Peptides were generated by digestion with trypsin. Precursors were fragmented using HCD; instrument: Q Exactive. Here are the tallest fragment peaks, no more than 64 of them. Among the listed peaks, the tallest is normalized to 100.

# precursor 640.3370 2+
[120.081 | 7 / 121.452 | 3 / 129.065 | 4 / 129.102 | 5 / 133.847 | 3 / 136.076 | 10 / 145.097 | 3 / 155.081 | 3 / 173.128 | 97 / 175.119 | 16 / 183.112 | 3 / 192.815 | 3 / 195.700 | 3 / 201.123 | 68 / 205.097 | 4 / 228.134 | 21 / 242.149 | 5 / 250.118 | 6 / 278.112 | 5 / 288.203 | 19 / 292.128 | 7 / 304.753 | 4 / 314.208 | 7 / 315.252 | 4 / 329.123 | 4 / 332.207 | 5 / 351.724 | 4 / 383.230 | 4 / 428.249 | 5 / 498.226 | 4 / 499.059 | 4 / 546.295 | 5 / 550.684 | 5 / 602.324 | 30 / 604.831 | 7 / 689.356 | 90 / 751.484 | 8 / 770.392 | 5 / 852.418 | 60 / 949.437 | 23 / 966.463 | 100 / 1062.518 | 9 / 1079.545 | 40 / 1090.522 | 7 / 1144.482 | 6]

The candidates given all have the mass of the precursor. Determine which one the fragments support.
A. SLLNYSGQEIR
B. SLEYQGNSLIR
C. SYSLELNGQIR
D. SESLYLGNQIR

A
The b and y ions that match come to 10 for A, 4 for B, 2 for C and 2 for D.

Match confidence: 0.99
Peak assignments: y(1) at 175.119, y(2) at 288.203, y(5) at 602.324, y(6) at 689.356, y(7) at 852.418, y(8) at 966.463, y(9) at 1079.545, b(2) at 201.123, b(3) at 314.208, b(4) at 428.249, y(8)-NH3 at 949.437, y(9)-NH3 at 1062.518, b(2)-H2O at 183.112, a(2) at 173.128, internal LN at 228.134, internal NY-CO at 250.118, internal NY at 278.112, Y immonium at 136.076